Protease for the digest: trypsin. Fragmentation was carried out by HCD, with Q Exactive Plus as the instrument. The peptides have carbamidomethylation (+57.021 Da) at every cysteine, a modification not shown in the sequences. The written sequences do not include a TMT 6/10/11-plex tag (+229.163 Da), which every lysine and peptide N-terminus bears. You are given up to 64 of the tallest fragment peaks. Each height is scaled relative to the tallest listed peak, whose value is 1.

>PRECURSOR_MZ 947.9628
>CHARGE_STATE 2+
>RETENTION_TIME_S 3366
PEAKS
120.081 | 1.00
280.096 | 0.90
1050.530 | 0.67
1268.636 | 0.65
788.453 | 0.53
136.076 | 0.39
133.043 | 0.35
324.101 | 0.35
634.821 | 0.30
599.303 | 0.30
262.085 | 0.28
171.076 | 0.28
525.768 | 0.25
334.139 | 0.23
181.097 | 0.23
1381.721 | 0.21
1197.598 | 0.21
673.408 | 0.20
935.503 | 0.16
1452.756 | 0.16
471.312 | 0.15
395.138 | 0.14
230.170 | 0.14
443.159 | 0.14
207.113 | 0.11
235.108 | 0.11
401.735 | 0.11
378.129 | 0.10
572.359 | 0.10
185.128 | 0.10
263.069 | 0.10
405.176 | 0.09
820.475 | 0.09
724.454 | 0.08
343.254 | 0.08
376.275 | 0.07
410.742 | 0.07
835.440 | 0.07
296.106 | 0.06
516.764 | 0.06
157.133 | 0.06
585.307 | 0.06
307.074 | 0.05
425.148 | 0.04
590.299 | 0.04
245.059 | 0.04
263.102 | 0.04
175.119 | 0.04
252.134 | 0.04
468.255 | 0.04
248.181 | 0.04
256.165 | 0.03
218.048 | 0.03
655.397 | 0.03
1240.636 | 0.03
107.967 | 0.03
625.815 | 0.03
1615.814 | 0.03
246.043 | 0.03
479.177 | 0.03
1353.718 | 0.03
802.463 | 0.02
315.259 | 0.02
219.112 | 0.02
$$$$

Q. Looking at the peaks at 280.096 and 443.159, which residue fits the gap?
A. The spacing comes out at 163.063. That corresponds to tyrosine (Y), residue mass 163.063.

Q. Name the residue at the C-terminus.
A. Threonine (T).

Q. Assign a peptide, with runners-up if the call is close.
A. LQTTFDDFAIAYCT, near certain, 99%

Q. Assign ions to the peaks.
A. 120.081 -> imm(F), 133.043 -> imm(C(cam)), 136.076 -> imm(Y), 157.133 -> AI-CO internal, 185.128 -> AI internal, 207.113 -> AY-CO internal, 219.112 -> FA internal, 230.170 -> intact tag, 235.108 -> AY internal, 256.165 -> AIA internal, 262.085 -> y2-H2O, 263.102 -> FD internal, 280.096 -> y2, 296.106 -> YC-CO internal, 315.259 -> a1, 324.101 -> YC internal, 334.139 -> DFA internal, 343.254 -> b1, 378.129 -> FDD internal, 395.138 -> AYC internal, 425.148 -> y3-H2O, 443.159 -> y3, 471.312 -> b2, 479.177 -> TFDD internal, 572.359 -> b3, 655.397 -> b4-H2O, 673.408 -> b4, 802.463 -> b5-H2O, 820.475 -> b5, 935.503 -> b6, 1050.530 -> b7, 1197.598 -> b8, 1240.636 -> a9, 1268.636 -> b9, 1353.718 -> a10, 1381.721 -> b10, 1452.756 -> b11, 1615.814 -> b12

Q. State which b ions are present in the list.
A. b1, b2, b3, b4, b5, b6, b7, b8, b9, b10, b11 and b12.

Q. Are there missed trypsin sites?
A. No missed cleavages.